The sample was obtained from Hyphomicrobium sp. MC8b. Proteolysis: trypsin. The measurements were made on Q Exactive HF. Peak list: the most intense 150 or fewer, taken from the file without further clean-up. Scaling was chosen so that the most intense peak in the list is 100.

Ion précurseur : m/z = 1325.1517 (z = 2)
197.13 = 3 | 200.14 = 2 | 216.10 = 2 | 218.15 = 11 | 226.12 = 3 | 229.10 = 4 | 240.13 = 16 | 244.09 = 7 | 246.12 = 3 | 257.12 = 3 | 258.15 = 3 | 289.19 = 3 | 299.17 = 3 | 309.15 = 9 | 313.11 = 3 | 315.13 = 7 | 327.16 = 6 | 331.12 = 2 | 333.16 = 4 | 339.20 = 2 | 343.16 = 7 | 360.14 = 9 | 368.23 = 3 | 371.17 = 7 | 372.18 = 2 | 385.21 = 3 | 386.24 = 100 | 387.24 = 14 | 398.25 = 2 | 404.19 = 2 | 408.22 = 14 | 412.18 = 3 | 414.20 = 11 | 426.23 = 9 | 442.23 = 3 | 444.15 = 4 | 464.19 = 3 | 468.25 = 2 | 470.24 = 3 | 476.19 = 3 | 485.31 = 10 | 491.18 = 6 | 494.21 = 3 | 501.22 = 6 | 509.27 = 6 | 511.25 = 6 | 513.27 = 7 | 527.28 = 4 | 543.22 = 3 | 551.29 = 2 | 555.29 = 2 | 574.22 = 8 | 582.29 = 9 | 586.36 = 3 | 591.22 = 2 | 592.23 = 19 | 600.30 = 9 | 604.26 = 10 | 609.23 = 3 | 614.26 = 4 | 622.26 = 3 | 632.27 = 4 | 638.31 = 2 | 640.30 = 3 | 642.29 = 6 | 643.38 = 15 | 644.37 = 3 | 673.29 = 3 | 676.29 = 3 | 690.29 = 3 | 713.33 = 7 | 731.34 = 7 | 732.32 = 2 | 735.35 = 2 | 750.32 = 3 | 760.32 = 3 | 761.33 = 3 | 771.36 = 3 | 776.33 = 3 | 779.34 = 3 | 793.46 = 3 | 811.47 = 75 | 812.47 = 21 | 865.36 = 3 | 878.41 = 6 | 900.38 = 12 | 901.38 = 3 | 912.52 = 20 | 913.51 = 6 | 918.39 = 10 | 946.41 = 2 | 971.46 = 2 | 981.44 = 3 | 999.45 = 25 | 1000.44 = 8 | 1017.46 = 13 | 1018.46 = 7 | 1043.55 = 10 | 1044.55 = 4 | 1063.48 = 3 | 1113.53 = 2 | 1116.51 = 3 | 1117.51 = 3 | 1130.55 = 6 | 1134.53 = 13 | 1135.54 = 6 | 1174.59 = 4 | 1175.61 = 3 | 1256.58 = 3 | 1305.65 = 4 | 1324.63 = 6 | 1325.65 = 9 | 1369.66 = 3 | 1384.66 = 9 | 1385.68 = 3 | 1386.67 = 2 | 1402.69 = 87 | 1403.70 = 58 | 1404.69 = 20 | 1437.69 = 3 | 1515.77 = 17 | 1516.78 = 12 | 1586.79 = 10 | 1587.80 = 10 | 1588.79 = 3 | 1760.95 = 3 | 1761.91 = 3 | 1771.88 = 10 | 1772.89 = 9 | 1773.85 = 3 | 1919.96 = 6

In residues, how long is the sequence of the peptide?
27 amino acid residues.

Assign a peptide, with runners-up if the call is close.
AVVDGAAM(+15.99)FGQALPMMMTPAGTVPAAK (prob. 0.99)

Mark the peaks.
218.15 -> y2 | 289.19 -> y3 | 386.24 -> y4 | 485.31 -> y5 | 586.36 -> y6 | 643.38 -> y7 | 811.47 -> y9 | 912.52 -> y10 | 1043.55 -> y11 | 1174.59 -> y12 | 1305.65 -> y13 | 1402.69 -> y14 | 1515.77 -> y15 | 1586.79 -> y16 | 1771.88 -> y18 | 385.21 -> b4 | 442.23 -> b5 | 513.27 -> b6 | 731.34 -> b8 | 878.41 -> b9 | 1063.48 -> b11 | 1134.53 -> b12 | 200.14 -> y2-H2O | 793.46 -> y9-H2O | 1384.66 -> y14-H2O | 713.33 -> b8-H2O | 1116.51 -> b12-H2O | 197.13 -> int(VP) | 226.12 -> int(PAG) | 229.10 -> int(PM) | 240.13 -> int(PAA) | 244.09 -> int(DGA) | 257.12 -> int(GQA) | 258.15 -> int(GTV) | 315.13 -> int(DGAA) | 327.16 -> int(TPAG) | 333.16 -> int(FGQ) | 339.20 -> int(VPAA) | 343.16 -> int(VDGA) | 360.14 -> int(PMM) | 404.19 -> int(FGQA) | 426.23 -> int(PAGTV) | 491.18 -> int(PMMM) | 592.23 -> int(PMMMT) | 387.24 -> y4 13C | 812.47 -> y9 13C | 913.51 -> y10 13C | 1044.55 -> y11 13C | 1117.51 -> b12-H2O 13C | 1135.54 -> b12 13C | 1403.70 -> y14 13C | 1404.69 -> y14 13C2 | 1516.78 -> y15 13C | 1587.80 -> y16 13C | 1772.89 -> y18 13C

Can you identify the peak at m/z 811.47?
For m/z 811.47, the assignment is y9: the last 9 residues (PAGTVPAAK), charge 1+.

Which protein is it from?
NAD(P) transhydrogenase subunit alpha part 1 (HYPDE_36753, N0B9X7, Hyphomicrobium denitrificans), residues 142 to 168.